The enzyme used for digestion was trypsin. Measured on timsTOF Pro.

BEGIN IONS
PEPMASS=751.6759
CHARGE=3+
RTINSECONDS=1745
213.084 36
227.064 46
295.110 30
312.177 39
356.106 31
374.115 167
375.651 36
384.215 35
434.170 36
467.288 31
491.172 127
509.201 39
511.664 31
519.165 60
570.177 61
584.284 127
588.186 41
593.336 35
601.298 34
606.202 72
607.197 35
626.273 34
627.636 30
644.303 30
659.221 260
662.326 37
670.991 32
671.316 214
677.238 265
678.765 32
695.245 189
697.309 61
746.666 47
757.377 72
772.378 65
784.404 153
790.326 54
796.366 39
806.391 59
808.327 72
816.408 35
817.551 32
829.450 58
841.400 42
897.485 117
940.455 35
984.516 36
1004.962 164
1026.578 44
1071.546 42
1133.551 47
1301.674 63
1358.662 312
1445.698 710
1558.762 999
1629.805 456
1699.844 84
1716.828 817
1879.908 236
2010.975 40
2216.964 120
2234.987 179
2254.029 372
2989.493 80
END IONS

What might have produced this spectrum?
EDEYSAISGTESSLLSSNAHR
Match probability: 0.99

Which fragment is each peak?
b2-H2O = 227.064; y2 = 312.177; b3-H2O = 356.106; b3 = 374.115; b4-H2O = 519.165; y5 = 584.284; b5-H2O = 606.202; y6 = 671.316; b6-H2O = 677.238; b6 = 695.245; y7 = 784.404; b7-H2O = 790.326; y16-H2O++ = 806.391; b7 = 808.327; y8 = 897.485; y18++ = 940.455; y9 = 984.516; y19++ = 1004.962; y10 = 1071.546; y13 = 1358.662; y14 = 1445.698; y15 = 1558.762; y16 = 1629.805; y17-NH3 = 1699.844; y17 = 1716.828; y18 = 1879.908

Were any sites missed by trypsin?
There are none.

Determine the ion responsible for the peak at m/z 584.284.
For m/z 584.284, the assignment is y5: the last 5 residues (SNAHR), charge 1+.

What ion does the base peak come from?
m/z 1558.762 is identified as y15, representing the last 15 residues (ISGTESSLLSSNAHR), charge 1+.